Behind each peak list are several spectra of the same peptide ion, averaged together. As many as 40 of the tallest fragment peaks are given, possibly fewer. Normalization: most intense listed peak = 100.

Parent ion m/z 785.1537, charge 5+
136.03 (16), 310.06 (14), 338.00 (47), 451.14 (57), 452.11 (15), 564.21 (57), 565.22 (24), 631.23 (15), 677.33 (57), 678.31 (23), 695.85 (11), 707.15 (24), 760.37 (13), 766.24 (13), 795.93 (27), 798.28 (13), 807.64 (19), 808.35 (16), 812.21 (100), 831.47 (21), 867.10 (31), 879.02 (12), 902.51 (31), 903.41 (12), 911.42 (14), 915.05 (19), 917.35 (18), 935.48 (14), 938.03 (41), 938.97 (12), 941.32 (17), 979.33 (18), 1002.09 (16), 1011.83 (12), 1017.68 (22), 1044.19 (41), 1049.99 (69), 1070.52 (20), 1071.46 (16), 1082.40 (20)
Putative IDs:
  (ac)-ASHIILPPDDADEN(deam)HNHQAAAAAEEEEEERDELGR - uncertain, 45%
  (ac)-ASHIILPPDDADENHN(deam)HQAAAAAEEEEEERDELGR - uncertain, 45%
  (ac)-ASHIILPPDDADENHNHQ(deam)AAAAAEEEEEERDELGR - outside chance, 5%
What each peak is, assuming the first: 1049.99 is y28^3; 564.21 is b5; 451.14 is b4; 677.33 is b6; 338.00 is b3; 938.03 is y17^2; 867.10 is y15^2; 902.51 is y16^2; 795.93 is y13^2 or b23-H2O^3; 565.22 is b5 13C; 707.15 is b19^3; 678.31 is b6 13C; 1017.68 is y27^3; 831.47 is y14^2; 1082.40 is y29^3; 1070.52 is y19^2; 917.35 is y24^3; 941.32 is y25^3; 1002.09 is y18^2; 452.11 is b4 13C; 631.23 is y10^2; 310.06 is a3; 766.24 is b14^2; 760.37 is y12^2; 879.02 is y23^3; 695.85 is y11^2

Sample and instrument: Sample source (organism): Zea mays. Fragment ions were generated by HCD. Fragment masses are of low resolution, good to about 0.5 m/z.